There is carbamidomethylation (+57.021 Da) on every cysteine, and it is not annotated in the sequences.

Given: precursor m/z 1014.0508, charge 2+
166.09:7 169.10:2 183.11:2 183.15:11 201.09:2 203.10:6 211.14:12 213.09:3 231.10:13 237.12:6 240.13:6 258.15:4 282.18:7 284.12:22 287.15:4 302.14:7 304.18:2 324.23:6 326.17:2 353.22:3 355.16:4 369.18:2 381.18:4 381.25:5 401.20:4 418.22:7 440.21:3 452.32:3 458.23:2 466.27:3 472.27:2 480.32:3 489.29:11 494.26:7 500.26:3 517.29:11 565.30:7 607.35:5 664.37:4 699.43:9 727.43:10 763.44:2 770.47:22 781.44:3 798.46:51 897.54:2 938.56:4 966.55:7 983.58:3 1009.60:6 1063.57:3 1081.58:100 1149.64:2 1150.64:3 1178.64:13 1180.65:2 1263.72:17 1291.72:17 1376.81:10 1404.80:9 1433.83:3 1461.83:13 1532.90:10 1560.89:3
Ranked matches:
* FRNVPLAPADPILGVTEAF (confident)
PTMs: none; Elemental formula: C95H147N23O26; Protein: Aspartate aminotransferase (got-2.1, O01804); Measured neutral mass: 2026.087 Da
Assigned peaks:
166.09 7 y1
169.10 2 int. AP
183.11 2 unknown
183.15 11 int. PL-CO
201.09 2 int. EA
203.10 6 int. TE-CO
211.14 12 int. PL
213.09 3 int. DP
231.10 13 int. TE
237.12 6 y2
240.13 6 int. APA
258.15 4 int. GVT
282.18 7 int. PLA
284.12 22 int. PAD
287.15 4 b2-NH3
302.14 7 int. TEA
304.18 2 b2
324.23 6 int. PIL
326.17 2 int. DPI
353.22 3 int. LAPA
355.16 4 int. APAD
369.18 2 unknown
381.18 4 int. PADP
381.25 5 int. VPLA
401.20 4 b3-NH3
418.22 7 b3
440.21 3 unknown
452.32 3 unknown
458.23 2 unknown
466.27 3 unknown
472.27 2 unknown
480.32 3 int. PILGV
489.29 11 a4
494.26 7 int. PADPI
500.26 3 b4-NH3
517.29 11 b4
565.30 7 int. PLAPAD
607.35 5 int. PADPIL
664.37 4 unknown
699.43 9 a6
727.43 10 b6
763.44 2 unknown
770.47 22 a7
781.44 3 b7-NH3
798.46 51 b7
897.54 2 unknown
938.56 4 a9
966.55 7 b9
983.58 3 unknown
1009.60 6 unknown
1063.57 3 b10-H2O
1081.58 100 b10
1149.64 2 unknown
1150.64 3 a11
1178.64 13 b11
1180.65 2 unknown
1263.72 17 a12
1291.72 17 b12
1376.81 10 a13
1404.80 9 b13
1433.83 3 a14
1461.83 13 b14
1532.90 10 a15
1560.89 3 b15

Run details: The sample comes from Caenorhabditis elegans. Sample details: strain: syp-4::ha(ie29); gfp::cosa-1(meIs8); genotype: HA-tagged SYP-4, GFP-tagged COSA-1; material: meiotic nuclei from germline; time: young adult (48 hours after L1); medium: peptone-enriched nematode growth medium with E. coli OP50; treatment: bait: anti-HA antibody (SYP-4::HA); extract: anti-HA immunoprecipitation, in-gel digestion. Enzyme: chymotrypsin.